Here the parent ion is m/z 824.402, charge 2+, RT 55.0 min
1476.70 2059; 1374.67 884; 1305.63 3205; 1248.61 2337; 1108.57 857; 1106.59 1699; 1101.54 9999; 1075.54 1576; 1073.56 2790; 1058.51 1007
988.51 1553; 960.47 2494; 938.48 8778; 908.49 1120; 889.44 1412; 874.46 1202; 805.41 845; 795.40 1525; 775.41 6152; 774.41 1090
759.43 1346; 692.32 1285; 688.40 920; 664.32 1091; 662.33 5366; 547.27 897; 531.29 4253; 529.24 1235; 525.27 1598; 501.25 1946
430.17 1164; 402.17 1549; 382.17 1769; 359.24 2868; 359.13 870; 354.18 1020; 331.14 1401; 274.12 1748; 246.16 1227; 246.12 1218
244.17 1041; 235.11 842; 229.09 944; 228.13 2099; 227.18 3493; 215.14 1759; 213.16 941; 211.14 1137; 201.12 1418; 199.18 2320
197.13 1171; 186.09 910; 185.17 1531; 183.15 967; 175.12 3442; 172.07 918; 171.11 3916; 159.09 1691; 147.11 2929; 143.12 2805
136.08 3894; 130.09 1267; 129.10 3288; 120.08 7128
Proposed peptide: VAGNGFYYLMGDIAR selected as M+1
Estimated probability: 0.90
Elemental formula: C75H111N19O21S
Explained intensity: 53%
Peak assignments:
| m/z | ion |
|---|---|
| 120.08 | F immonium |
| 136.08 | Y immonium |
| 143.12 | a2 |
| 171.11 | b2 |
| 172.07 | GN internal |
| 175.12 | y1 |
| 228.13 | b3 |
| 229.09 | GNG internal |
| 246.16 | y2 |
| 359.24 | y3 |
| 382.17 | b5-NH3 |
| 529.24 | b6-NH3 |
| 531.29 | y5 |
| 662.33 | y6 |
| 775.41 | y7 |
| 938.48 | y8 |
| 1101.54 | y9 |
| 1248.61 | y10 |
| 1305.63 | y11 |
| 1476.70 | y13 |
Probably mixed in: SWDSVLADVQSGIDR [z=2] - b2 274.12, y7 774.41, y8 889.44, y9 960.47, y10 1073.56

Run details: Cleavage enzyme: trypsin.